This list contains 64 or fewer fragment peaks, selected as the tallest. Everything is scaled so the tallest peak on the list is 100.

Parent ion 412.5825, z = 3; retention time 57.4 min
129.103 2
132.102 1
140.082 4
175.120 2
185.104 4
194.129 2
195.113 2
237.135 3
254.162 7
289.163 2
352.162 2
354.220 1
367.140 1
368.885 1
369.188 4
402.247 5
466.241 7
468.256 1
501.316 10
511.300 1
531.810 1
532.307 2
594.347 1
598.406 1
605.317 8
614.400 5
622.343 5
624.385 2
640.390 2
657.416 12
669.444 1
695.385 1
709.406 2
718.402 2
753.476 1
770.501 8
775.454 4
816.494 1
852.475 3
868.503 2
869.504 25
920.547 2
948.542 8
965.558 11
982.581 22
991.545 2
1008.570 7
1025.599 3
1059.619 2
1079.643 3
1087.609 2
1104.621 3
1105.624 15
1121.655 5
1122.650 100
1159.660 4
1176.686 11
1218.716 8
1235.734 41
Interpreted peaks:
132.10 → y1
402.25 → y3
501.32 → y4
614.40 → y5
770.50 → y6
982.58 → y8
254.16 → b2
466.24 → b4
622.34 → b5
948.54 → b8
753.48 → y6-NH3
868.50 → y7-NH3
965.56 → y8-NH3
1121.66 → y9-NH3
237.14 → b2-NH3
605.32 → b5-NH3
718.40 → b6-NH3
1087.61 → b9-NH3
594.35 → a5
920.55 → a8
1235.73 → prec
369.19 → internal RPD
695.39 → internal PDRLVN
Interpretation: PRPDRLVNRL
Confidence in the match: 0.99
Competing matches: none
PTMs: none
Calculated mass: 1234.7258 Da
Matched intensity: 40%
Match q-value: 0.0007
Protein match: Cold shock domain-containing protein E1 (CSDE1, O75534)
Organism: Homo sapiens
Order taken from the database: P1-R2, P3-D4

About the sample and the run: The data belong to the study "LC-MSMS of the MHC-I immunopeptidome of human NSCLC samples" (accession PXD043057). Taxon: Homo sapiens. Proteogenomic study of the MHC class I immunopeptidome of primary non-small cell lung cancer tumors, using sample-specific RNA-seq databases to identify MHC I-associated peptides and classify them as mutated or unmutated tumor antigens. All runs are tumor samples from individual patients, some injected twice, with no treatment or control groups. Which protease was used? None; the peptides were measured undigested. The data come from orbitrap.